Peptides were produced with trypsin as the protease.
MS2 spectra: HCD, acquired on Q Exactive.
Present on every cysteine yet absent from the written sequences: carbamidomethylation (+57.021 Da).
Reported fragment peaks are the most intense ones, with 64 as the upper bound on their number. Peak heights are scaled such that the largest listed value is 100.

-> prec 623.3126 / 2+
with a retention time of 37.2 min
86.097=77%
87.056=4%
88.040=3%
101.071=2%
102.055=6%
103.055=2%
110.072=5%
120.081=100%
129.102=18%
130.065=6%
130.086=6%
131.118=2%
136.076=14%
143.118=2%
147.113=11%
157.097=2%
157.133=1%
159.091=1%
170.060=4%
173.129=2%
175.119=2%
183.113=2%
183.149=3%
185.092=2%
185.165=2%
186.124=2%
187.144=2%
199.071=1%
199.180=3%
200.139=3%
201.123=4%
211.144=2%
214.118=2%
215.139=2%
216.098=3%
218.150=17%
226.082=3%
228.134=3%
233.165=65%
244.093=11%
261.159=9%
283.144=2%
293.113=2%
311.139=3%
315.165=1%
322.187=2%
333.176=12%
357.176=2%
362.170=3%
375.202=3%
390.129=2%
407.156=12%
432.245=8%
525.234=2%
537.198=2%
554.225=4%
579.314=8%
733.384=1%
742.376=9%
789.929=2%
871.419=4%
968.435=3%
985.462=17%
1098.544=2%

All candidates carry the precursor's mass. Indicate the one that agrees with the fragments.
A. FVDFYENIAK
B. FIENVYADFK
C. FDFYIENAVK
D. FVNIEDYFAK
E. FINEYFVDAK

The peptide is FINEYFVDAK (E). Matched ions (b and y): 4 for A, 5 for B, 2 for C, 3 for D and 11 for E.

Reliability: very strong, 99%
Peaks accounted for: 120.081 -> imm F | 86.097 -> imm L/I | 233.165 -> a2 | 129.102 -> y1-H2O | 985.462 -> y8 | 218.150 -> y2 | 136.076 -> imm Y | 333.176 -> y3 | 407.156 -> internal NEY | 147.113 -> y1 | 244.093 -> internal NE | 261.159 -> b2 | 742.376 -> y6 | 579.314 -> y5 | 432.245 -> y4 | 102.055 -> imm E | 130.086 -> y1-NH3 | 554.225 -> internal NEYF | 87.056 -> imm N | 871.419 -> y7 | 201.123 -> y2-NH3 | 228.134 -> internal IN | 226.082 -> internal NE-H2O | 311.139 -> internal YF | 200.139 -> y2-H2O | 216.098 -> internal NE-CO | 968.435 -> y8-NH3 | 375.202 -> b3 | 362.170 -> internal FVD | 88.040 -> imm D | 283.144 -> internal YF-CO | 357.176 -> internal INE | 525.234 -> internal YFVD | 293.113 -> internal EY | 1098.544 -> y9 | 315.165 -> y3-H2O